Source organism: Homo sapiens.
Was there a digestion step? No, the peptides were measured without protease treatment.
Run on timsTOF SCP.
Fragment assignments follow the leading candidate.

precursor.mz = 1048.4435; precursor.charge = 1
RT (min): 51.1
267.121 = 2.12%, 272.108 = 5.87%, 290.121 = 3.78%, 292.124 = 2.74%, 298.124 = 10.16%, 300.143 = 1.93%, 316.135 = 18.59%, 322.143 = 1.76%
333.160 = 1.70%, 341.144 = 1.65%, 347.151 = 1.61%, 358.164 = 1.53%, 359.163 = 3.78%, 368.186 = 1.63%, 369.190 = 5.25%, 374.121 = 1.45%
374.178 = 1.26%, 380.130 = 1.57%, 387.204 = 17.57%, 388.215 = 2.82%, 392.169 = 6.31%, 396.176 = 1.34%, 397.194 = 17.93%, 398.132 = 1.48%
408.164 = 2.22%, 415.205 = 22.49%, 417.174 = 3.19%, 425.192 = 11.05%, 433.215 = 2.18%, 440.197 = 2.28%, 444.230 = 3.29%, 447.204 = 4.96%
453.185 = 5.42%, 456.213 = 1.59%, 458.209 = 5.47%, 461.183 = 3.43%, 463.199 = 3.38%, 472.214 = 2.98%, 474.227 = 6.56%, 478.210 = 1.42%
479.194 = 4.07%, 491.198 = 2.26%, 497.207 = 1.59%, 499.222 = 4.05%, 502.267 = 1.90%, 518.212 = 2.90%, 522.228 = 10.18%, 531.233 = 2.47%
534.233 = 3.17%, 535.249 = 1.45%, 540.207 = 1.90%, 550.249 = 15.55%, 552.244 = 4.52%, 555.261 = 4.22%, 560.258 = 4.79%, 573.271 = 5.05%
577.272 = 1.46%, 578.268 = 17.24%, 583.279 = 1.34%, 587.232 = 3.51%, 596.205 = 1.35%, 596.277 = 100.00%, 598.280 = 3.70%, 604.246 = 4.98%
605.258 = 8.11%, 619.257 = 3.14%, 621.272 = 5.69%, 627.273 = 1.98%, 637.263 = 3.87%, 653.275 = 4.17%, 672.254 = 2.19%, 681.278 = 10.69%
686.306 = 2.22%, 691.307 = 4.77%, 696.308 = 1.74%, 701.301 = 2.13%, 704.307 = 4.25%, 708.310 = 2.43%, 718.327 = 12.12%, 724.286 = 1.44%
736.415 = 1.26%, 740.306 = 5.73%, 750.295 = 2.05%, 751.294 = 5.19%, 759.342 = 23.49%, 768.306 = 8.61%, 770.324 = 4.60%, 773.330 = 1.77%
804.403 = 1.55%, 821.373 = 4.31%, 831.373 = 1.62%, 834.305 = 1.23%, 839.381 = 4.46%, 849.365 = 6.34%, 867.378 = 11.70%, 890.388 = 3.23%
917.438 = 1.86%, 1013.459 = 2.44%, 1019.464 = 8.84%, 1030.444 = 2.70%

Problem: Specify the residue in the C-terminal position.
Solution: Residue: tyrosine (Y).

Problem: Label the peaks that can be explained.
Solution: b3 = 290.121; PMS-H2O internal = 298.124; PMS internal = 316.135; y3 = 368.186; MYP internal = 392.169; PMSV internal = 415.205; a4 = 425.192; b4 = 453.185; YPMS internal = 479.194; y4 = 499.222; b5 = 550.249; y5-H2O = 578.268; y5 = 596.277; a6 = 653.275; b6 = 681.278; a7 = 740.306; b7-H2O = 750.295; y6 = 759.342; b7 = 768.306; a8 = 839.381; b8-H2O = 849.365; b8 = 867.378; y7 = 890.388; precursor-H2O = 1030.444

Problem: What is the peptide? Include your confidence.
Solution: GTMYPMSVY, near certain

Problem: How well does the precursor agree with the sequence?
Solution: The theoretical value, m/z 1048.4478, yields a relative error of -4.1 ppm.

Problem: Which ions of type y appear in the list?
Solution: y3, y4, y5, y6 and y7.

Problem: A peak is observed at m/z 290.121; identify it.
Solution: m/z 290.121 = b3; the first 3 residues (GTM), charge 1+.

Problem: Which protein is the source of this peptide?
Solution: Zinc transporter 6 (SLC30A6, Q6NXT4), residues 241 to 249.